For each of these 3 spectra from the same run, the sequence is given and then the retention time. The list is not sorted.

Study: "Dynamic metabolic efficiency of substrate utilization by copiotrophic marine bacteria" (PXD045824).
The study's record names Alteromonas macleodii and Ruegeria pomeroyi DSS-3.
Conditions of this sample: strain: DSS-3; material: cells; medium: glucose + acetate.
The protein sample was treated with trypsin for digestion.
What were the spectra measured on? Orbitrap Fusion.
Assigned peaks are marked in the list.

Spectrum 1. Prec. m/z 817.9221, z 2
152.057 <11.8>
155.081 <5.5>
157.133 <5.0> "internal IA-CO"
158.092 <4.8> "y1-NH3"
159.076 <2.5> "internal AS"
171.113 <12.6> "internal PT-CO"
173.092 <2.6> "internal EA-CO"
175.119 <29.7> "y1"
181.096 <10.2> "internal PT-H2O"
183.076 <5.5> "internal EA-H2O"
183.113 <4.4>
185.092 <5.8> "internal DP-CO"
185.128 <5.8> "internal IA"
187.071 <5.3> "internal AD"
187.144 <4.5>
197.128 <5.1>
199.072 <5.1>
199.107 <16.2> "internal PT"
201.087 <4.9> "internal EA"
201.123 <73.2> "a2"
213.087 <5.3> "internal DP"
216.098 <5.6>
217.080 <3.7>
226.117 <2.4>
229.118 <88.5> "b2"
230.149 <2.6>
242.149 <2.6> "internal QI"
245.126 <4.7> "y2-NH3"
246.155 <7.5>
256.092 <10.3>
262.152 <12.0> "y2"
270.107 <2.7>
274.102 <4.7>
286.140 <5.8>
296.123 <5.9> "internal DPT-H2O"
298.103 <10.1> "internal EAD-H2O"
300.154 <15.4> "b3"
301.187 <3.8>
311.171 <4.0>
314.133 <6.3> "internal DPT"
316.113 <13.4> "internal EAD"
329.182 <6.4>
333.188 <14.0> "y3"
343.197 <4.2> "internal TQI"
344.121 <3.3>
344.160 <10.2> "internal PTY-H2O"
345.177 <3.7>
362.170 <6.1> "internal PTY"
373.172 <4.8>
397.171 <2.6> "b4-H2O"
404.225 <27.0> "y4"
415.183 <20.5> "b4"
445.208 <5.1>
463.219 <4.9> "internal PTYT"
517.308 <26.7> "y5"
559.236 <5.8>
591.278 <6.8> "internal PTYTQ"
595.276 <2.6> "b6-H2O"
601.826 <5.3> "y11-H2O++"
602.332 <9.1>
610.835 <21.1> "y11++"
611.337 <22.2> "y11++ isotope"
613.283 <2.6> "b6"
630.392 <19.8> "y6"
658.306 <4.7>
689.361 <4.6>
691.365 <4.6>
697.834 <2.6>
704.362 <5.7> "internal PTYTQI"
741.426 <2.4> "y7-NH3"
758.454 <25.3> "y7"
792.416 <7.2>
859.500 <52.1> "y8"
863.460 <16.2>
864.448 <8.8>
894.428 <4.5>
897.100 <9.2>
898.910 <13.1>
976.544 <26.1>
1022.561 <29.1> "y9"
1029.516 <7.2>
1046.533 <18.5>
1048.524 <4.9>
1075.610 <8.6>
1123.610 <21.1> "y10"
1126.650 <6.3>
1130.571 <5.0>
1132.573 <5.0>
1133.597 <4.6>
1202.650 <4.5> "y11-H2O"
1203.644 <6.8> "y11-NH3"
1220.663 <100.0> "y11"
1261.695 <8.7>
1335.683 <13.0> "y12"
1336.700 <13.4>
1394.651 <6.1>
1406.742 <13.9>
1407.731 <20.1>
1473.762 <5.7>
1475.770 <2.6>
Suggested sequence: VEADPTYTQIIAASR, 99%
Retention time: 84.1 min

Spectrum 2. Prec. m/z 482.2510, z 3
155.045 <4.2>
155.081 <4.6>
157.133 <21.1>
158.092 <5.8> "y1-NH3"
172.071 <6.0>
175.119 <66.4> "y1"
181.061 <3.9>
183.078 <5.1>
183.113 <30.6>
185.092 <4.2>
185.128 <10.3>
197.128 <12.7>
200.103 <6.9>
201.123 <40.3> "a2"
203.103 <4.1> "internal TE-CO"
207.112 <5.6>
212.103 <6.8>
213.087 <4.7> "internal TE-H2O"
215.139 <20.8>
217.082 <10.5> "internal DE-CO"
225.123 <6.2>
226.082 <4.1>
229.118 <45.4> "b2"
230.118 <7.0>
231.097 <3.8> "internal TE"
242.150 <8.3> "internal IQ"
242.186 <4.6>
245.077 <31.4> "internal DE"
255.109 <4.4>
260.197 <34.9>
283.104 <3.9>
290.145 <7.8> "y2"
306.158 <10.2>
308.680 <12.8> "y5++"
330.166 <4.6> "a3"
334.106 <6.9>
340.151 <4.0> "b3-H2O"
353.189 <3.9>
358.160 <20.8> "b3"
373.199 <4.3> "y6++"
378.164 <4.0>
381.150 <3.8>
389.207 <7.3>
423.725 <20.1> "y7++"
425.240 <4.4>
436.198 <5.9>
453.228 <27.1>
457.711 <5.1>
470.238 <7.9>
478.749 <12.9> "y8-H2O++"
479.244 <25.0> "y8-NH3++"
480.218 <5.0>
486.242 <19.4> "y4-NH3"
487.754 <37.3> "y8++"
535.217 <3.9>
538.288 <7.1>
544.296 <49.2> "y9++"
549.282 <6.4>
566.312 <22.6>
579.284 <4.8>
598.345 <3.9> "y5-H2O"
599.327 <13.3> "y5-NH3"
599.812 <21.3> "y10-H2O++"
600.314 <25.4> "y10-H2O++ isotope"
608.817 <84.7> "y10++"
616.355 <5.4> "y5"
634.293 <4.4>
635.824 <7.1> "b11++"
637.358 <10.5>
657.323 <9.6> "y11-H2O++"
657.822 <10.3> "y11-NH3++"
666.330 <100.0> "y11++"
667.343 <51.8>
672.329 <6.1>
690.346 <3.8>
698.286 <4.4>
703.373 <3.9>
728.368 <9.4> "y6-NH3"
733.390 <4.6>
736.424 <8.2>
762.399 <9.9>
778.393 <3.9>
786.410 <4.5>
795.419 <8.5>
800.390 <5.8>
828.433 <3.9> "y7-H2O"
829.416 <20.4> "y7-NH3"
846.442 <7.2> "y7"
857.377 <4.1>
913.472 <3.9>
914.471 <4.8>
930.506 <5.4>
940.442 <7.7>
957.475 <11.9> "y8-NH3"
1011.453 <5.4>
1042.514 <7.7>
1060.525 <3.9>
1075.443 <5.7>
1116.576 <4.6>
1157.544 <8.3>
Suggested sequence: LDEIQTELGRDR, 99%
Retention time: 63.5 min

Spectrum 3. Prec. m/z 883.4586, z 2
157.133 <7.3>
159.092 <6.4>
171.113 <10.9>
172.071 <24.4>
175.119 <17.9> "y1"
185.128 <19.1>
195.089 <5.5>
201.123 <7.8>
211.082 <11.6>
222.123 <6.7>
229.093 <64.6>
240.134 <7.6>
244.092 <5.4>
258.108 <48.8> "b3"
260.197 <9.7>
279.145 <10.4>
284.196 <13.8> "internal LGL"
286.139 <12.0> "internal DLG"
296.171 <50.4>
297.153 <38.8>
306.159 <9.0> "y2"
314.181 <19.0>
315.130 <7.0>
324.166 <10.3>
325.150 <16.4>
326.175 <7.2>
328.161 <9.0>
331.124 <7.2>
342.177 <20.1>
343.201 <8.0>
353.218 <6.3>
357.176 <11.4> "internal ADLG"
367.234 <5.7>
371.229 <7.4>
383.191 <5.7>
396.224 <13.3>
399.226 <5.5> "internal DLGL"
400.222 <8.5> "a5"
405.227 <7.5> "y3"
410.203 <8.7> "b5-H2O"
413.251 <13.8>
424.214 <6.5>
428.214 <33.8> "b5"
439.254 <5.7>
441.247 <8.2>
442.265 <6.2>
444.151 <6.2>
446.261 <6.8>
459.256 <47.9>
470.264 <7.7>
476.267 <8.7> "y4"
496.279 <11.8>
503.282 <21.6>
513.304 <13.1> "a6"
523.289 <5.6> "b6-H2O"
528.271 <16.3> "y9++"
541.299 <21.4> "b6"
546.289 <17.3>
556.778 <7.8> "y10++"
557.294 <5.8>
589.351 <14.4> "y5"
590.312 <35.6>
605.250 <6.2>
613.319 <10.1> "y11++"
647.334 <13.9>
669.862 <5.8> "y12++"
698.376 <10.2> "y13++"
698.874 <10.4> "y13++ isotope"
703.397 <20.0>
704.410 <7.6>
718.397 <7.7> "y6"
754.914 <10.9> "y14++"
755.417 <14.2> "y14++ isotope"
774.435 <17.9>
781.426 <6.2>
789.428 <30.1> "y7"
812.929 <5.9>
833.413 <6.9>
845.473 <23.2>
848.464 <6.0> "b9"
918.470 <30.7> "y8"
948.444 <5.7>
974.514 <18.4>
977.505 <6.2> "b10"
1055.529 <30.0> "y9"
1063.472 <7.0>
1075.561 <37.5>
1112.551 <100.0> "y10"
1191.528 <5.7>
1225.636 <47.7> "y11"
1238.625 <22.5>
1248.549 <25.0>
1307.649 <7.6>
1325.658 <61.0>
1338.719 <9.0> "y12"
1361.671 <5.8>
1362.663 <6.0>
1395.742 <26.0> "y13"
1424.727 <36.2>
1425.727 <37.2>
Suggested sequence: AADLGLLGHEAELAVMR, 90%
Retention time: 110.7 min